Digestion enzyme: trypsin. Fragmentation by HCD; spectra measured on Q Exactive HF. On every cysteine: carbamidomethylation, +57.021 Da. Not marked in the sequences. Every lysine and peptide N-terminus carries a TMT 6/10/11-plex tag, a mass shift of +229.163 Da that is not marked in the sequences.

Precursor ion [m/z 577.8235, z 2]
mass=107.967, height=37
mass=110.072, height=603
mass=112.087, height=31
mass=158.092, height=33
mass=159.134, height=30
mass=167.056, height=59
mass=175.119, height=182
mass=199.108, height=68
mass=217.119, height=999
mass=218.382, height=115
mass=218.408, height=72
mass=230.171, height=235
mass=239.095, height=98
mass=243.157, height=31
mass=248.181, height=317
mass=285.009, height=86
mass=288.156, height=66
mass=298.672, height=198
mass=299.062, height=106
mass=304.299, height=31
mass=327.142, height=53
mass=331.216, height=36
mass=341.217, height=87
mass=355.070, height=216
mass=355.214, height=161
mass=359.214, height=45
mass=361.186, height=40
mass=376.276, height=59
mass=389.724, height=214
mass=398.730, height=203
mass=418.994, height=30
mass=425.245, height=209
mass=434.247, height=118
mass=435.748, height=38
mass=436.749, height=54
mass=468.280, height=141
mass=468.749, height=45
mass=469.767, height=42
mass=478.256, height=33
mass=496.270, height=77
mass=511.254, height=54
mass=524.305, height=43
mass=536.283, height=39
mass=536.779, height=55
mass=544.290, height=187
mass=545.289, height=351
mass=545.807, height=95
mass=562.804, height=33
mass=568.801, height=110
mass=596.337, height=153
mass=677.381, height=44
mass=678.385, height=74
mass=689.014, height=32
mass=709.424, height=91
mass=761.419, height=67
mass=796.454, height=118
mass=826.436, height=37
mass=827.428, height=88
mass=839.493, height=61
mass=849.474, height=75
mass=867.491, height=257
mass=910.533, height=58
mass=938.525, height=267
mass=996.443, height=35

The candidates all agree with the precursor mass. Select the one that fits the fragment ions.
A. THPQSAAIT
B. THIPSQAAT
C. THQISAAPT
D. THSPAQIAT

Answer: C (THQISAAPT). b and y ions matched: 2 for A, 2 for B, 13 for C and 2 for D.

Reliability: 0.99
Labelled peaks: 110.072 immonium H | 199.108 y2-H2O | 217.119 y2 | 230.171 cleaved tag | 288.156 y3 | 331.216 b1 | 355.214 b4²⁺ | 389.724 b5-H2O²⁺ | 398.730 b5²⁺ | 425.245 b6-H2O²⁺ | 434.247 b6²⁺ | 468.280 b2 | 469.767 b7²⁺ | 596.337 b3 | 709.424 b4 | 796.454 b5 | 839.493 a6 | 849.474 b6-H2O | 867.491 b6 | 910.533 a7 | 938.525 b7